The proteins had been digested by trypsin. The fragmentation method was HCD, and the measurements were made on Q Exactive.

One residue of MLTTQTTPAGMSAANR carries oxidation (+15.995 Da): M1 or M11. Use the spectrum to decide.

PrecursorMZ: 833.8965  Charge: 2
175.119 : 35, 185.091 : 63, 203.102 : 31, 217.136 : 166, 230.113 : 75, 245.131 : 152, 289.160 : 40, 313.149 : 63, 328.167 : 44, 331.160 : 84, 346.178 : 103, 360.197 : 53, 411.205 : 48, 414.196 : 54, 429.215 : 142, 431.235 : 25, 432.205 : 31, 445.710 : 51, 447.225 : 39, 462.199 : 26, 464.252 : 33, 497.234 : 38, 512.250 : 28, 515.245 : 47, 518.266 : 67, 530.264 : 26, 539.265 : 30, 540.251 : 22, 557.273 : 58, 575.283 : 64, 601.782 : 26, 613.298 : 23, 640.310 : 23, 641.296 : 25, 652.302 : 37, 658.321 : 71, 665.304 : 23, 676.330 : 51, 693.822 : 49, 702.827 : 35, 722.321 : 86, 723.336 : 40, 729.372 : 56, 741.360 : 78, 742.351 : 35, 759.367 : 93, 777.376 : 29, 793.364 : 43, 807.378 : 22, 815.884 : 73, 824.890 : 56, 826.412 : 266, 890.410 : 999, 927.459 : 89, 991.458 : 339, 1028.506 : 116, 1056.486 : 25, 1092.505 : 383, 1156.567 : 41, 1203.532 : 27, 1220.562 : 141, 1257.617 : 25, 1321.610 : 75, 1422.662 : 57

It sits on M11: MLTTQTTPAGM(+15.99)SAANR. The ions y(9) at 890.410, y(10) at 991.458 and y(11) at 1092.505 fit M11 and not M1.

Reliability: 0.99
Ion assignments: [(175.119, "y(1)"), (185.091, "int(TT-H2O)"), (203.102, "int(TT)"), (217.136, "a(2)"), (230.113, "int(TQ)"), (245.131, "b(2)"), (289.160, "y(2)"), (313.149, "int(TTQ-H2O)"), (328.167, "b(3)-H2O"), (331.160, "int(TTQ)"), (346.178, "b(3)"), (360.197, "y(3)"), (429.215, "b(4)-H2O"), (431.235, "y(4)"), (432.205, "int(TTQT)"), (445.710, "y(9) 2+"), (447.225, "b(4)"), (518.266, "y(5)"), (557.273, "b(5)-H2O"), (575.283, "b(5)"), (601.782, "y(12)-H2O 2+"), (652.302, "y(13)-H2O 2+"), (658.321, "b(6)-H2O"), (665.304, "y(6)"), (676.330, "b(6)"), (702.827, "y(14)-H2O 2+"), (722.321, "y(7)"), (759.367, "b(7)-H2O"), (777.376, "b(7)"), (793.364, "y(8)"), (824.890, "p-H2O 2+"), (826.412, "y(9)-CH4SO"), (890.410, "y(9)"), (927.459, "b(9)-H2O"), (991.458, "y(10)"), (1028.506, "y(11)-CH4SO"), (1092.505, "y(11)"), (1156.567, "y(12)-CH4SO"), (1203.532, "y(12)-NH3"), (1220.562, "y(12)"), (1257.617, "y(13)-CH4SO"), (1321.610, "y(13)"), (1422.662, "y(14)")]